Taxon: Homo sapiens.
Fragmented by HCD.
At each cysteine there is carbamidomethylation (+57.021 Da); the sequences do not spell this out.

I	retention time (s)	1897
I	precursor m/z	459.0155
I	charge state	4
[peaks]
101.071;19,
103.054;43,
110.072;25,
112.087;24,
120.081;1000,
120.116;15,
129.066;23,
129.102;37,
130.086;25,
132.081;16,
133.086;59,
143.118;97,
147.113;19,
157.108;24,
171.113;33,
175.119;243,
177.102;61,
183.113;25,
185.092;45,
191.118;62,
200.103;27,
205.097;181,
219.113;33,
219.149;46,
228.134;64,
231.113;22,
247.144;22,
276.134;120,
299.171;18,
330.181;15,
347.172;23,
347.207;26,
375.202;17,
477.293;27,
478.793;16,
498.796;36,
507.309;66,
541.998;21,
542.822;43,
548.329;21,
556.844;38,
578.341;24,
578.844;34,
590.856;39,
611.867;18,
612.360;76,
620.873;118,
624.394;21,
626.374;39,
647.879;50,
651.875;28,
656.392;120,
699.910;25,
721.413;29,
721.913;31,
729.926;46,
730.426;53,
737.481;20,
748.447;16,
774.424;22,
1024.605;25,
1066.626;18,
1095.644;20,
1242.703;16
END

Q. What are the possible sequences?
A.
- FGAVFAGAVVAAVRWRR (very high)

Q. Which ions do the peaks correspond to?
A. {"175.119": "y1", "507.309": "y8²⁺", "556.844": "y9²⁺", "620.873": "y11²⁺", "656.392": "y12²⁺", "729.926": "y13²⁺", "205.097": "b2", "276.134": "b3", "375.202": "b4", "157.108": "y1-H2O", "498.796": "y8-NH3²⁺", "1095.644": "y9-NH3", "548.329": "y9-NH3²⁺", "612.360": "y11-NH3²⁺", "647.879": "y12-NH3²⁺", "721.413": "y13-NH3²⁺", "177.102": "a2", "347.207": "a4", "101.071": "GA-CO internal", "129.066": "GA internal", "143.118": "AV-CO internal", "171.113": "AV internal", "191.118": "FA-CO internal", "200.103": "AGA internal", "219.113": "FA internal", "219.149": "VF-CO internal", "228.134": "GAV internal", "247.144": "VF internal", "299.171": "AGAV internal", "347.172": "FAGA internal", "112.087": "imm. R-NH3", "120.081": "imm. F", "721.913": "y13-NH3²⁺ M+1", "730.426": "y13²⁺ M+1"}

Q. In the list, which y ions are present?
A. y1, y8, y9, y11, y12 and y13.

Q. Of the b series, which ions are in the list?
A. b2, b3 and b4.